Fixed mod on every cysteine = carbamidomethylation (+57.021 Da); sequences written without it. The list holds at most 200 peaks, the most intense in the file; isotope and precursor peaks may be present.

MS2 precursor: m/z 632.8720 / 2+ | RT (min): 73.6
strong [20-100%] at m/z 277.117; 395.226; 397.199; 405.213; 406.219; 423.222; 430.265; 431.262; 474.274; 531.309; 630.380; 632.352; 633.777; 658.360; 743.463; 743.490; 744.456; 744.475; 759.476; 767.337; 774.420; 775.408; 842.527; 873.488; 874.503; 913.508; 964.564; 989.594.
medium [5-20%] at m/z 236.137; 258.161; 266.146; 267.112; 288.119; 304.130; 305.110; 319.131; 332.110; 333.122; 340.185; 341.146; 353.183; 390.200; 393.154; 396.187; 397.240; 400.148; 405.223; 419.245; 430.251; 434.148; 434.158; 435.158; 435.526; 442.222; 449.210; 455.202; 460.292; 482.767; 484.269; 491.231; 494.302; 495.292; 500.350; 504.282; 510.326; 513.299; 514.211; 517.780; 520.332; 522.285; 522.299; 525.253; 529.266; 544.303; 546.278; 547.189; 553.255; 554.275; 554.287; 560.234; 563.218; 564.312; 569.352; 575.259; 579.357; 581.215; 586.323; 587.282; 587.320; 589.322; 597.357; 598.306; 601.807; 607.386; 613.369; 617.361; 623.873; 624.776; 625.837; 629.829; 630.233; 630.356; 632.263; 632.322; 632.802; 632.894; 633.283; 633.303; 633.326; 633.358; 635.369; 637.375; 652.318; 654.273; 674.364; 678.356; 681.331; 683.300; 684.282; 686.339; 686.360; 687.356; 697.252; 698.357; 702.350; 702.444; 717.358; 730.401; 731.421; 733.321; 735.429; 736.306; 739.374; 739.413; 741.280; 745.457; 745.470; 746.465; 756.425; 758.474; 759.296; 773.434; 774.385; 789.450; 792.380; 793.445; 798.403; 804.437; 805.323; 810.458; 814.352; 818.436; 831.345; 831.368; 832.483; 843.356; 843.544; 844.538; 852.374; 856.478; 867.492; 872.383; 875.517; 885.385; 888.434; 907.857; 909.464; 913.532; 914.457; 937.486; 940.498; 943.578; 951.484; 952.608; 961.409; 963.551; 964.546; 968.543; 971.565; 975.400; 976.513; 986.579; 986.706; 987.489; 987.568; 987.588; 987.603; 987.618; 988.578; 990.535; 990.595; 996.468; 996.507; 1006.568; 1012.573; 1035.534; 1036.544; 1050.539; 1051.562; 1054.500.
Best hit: (pyro)-QPLTVIVTPVSK
Probability: 90%
Also possible: nothing close
Calculated monoisotopic mass: 1263.7438 Da
Precursor error: -11.4 ppm
Share of listed intensity explained: 18%
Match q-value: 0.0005
From protein: E3 ubiquitin-protein ligase Itchy homolog (ITCH, Q96J02)
Protein's organism: Homo sapiens
Neutral mass: 1263.729 Da
Residues whose order the peaks leave open: Q1-L3, P9-K12
Labelled peaks: y7 743.463, y5 531.309, b4 423.222, y8 842.527, y4 430.265, y6 630.380, a4 395.226, b4-18 405.213, prec-18^2 623.873, b6 635.369, b5 522.299, b5-18 504.282, int. VTPV 397.240, y5-18 513.299, y9 943.578, b6-18 617.361

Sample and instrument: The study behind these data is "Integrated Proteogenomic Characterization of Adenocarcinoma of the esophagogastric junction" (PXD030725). Source organism: Homo sapiens. Proteomic and phosphoproteomic profiling of esophagogastric junction adenocarcinoma tumors and paired normal adjacent tissues from patients. The design supports tumor versus normal adjacent tissue comparisons and comparison of proteomic subtypes among tumors. Experimental condition: material: esophagogastric junction tissue. Proteins were digested with trypsin. The mass spectrometer used for acquisition was autoflex.